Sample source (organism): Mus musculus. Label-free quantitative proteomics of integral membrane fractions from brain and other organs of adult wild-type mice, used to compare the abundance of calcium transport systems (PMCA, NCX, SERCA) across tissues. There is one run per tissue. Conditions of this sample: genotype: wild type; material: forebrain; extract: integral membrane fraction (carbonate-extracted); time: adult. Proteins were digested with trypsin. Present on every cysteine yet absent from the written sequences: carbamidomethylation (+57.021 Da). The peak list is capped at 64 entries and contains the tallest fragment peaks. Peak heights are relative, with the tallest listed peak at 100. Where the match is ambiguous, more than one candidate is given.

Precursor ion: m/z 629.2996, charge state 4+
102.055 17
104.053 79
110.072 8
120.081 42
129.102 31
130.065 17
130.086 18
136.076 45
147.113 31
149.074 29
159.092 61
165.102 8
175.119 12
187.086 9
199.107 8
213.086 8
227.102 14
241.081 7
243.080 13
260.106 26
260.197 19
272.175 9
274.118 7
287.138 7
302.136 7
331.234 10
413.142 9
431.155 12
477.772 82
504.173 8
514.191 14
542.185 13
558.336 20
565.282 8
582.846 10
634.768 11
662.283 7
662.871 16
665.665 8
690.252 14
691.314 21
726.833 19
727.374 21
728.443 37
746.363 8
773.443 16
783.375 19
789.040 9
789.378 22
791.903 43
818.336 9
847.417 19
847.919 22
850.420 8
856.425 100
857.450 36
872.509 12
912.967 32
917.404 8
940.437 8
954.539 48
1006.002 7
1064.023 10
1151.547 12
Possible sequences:
1. MQEDWIEEECHRVEAQLALK, 99%
Modified residues: only the fixed ones
Molecular formula: C107H168N30O36S2
Calculated monoisotopic mass: 2513.1679 Da
Error: +0.6 ppm
Bonds covered: 9 of 19
Protein: Syntaphilin (Snph, Q80U23)
Residues: 117-136
Species: Mus musculus
Order taken from the database: M1-Q2, E3-D4, E8-C10, H11-L17
Identified fragments:
102.055	imm E
104.053	imm M
110.072	imm H
129.102	y1-H2O
130.086	y1-NH3
147.113	y1
159.092	imm W
243.080	b2-NH3
260.106	b2
260.197	y2
331.234	y3
413.142	int EDW-H2O
431.155	int EDW
504.173	b4
582.846	y10++
690.252	b5
791.903	y13++
847.417	y14-H2O++
847.919	y14-NH3++
856.425	y14++
912.967	y15++
1006.002	y16++
Likely co-fragmented peptide: M(ox)QVNAEEVVVGDLVEIK, 3+, precursor 630.00. Ions: y7 773.443, b7 818.336, y8 872.509, b8 917.404